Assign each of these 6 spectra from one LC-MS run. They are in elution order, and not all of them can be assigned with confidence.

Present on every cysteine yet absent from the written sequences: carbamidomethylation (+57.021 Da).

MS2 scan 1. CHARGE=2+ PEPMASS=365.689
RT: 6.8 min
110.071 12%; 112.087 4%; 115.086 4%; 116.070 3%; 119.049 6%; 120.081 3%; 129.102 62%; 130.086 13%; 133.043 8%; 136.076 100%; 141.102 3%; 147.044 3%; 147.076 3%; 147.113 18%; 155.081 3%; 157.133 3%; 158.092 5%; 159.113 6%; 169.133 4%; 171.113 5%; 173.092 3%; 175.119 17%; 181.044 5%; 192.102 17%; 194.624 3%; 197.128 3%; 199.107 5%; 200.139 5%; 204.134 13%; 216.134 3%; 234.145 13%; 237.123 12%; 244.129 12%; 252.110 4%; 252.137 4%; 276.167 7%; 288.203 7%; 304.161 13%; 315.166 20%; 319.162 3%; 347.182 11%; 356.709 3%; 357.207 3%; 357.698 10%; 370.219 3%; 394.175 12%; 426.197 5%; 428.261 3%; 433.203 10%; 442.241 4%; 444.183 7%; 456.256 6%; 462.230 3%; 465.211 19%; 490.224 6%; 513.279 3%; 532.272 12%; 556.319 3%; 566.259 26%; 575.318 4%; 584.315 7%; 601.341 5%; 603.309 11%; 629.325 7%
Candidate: TPVNDGK (high, 95%)
Monoisotopic mass: 729.3657 Da
Fragment annotation:
129.10  y1-H2O
566.26  b6-H2O
315.17  y6++
147.11  y1
130.09  y1-NH3
204.13  y2
532.27  y5
433.20  y4
629.33  y6
171.11  a2
199.11  b2
426.20  int PVND
319.16  y3

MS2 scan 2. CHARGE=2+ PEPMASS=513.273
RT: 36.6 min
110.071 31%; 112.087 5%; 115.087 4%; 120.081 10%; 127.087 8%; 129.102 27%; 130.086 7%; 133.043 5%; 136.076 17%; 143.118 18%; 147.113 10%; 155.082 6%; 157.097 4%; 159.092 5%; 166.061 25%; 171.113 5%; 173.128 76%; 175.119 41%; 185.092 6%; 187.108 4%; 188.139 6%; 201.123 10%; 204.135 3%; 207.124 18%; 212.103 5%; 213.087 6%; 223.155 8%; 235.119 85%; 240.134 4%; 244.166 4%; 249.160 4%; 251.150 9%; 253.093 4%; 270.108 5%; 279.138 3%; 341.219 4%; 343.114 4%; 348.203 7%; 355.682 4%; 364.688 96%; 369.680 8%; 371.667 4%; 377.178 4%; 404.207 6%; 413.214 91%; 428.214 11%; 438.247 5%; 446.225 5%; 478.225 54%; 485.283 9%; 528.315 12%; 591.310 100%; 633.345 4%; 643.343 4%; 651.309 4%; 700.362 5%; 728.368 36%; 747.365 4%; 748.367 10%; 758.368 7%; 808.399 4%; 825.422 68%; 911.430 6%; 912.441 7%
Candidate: SIPHITSDR (high, 90%)
Monoisotopic mass: 1024.5302 Da
Fragment annotation:
591.31  y5
364.69  y6++
413.21  y7++
235.12  int PH
173.13  a2
825.42  y7
478.23  y4
175.12  y1
728.37  y6
110.07  Imm-H
207.12  int PH-CO
201.12  b2
251.15  int HI
223.16  int HI-CO
348.20  int IPH
404.21  y7-H2O++
112.09  Imm-R-NH3
377.18  y3
651.31  int PHITSD
808.40  y7-NH3
355.68  y6-H2O++

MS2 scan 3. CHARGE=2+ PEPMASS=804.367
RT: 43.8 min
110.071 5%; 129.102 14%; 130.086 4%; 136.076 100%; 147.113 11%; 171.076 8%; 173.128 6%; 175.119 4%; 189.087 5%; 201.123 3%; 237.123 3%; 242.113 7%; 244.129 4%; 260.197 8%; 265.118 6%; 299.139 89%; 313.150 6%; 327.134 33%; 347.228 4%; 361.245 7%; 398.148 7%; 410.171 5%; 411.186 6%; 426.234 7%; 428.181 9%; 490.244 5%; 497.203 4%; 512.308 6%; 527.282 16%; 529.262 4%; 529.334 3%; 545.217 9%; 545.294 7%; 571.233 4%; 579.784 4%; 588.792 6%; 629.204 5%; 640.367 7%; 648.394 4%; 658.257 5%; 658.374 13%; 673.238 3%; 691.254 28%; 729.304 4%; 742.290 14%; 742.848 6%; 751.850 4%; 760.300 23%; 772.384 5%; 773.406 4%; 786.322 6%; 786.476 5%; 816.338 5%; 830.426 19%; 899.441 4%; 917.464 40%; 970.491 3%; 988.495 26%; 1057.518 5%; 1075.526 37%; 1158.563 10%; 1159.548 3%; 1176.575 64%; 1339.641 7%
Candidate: no peptide assigned

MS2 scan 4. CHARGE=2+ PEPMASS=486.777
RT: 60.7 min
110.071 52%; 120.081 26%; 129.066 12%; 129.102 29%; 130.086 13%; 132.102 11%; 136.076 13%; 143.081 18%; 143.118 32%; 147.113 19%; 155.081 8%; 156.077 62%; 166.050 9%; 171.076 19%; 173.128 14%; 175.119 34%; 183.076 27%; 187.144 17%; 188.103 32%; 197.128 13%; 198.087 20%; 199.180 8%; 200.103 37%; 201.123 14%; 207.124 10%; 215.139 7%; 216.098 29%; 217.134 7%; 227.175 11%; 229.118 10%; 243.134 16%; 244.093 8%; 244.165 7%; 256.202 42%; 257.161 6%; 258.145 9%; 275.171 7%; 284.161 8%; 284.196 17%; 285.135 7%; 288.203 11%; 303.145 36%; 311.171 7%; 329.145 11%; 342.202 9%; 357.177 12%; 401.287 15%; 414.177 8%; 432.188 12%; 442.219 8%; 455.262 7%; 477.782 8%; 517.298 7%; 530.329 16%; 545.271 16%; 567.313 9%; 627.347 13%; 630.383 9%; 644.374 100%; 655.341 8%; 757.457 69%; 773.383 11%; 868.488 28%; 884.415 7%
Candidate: NTINEIIR (high, 95%)
Monoisotopic mass: 971.5400 Da
Fragment annotation:
644.37  y5
757.46  y6
175.12  y1
188.10  a2
216.10  b2
198.09  b2-H2O
530.33  y4
401.29  y3
627.35  y5-NH3
357.18  int INE
288.20  y2
311.17  b3-H2O

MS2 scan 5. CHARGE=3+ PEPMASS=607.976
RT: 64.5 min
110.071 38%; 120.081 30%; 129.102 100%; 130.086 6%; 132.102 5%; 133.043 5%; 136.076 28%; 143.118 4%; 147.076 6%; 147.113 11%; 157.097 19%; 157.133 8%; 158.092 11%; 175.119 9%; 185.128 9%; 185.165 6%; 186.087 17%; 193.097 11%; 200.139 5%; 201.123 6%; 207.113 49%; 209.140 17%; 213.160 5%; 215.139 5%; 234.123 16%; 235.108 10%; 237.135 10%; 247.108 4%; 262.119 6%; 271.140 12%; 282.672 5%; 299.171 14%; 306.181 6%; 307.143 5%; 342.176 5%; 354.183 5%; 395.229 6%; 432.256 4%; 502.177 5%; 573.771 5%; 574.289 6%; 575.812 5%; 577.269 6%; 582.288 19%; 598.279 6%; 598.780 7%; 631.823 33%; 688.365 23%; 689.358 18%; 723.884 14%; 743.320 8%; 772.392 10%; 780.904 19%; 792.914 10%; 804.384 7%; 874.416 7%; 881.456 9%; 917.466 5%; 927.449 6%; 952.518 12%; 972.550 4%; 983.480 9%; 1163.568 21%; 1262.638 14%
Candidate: no peptide assigned

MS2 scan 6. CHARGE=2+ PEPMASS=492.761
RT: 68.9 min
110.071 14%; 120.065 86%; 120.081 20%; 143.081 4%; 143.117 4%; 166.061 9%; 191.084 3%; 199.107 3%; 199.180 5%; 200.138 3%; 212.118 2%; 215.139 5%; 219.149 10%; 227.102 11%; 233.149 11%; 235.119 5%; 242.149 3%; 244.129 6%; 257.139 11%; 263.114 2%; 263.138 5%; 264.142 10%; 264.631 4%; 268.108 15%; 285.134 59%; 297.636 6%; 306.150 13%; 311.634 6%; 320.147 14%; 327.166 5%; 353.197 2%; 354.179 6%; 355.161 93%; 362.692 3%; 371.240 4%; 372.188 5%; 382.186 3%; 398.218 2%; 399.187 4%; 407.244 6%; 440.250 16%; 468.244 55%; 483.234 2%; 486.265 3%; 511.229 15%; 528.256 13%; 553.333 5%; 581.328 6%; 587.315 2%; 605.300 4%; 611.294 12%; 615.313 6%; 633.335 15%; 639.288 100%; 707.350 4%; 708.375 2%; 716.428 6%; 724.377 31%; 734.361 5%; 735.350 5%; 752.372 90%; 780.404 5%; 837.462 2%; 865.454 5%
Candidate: no peptide assigned

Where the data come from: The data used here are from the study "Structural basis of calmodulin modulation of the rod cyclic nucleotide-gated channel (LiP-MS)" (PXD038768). The sample under study is from Bos taurus. Limited proteolysis coupled to mass spectrometry (LiP-MS) was used to map structural changes in the rod cyclic nucleotide-gated channel when it binds calmodulin, directly in native bovine rod outer segment membranes. Membrane suspensions were incubated with increasing amounts of calmodulin (0-3 ug) and briefly digested with proteinase K (LiP), or mock-treated with water as trypsin-only controls, in quadruplicates. Sample conditions: material: rod outer segment membranes. Cleavage enzyme: trypsin. Peptides were fragmented with HCD and the spectra were recorded on Orbitrap Exploris 480.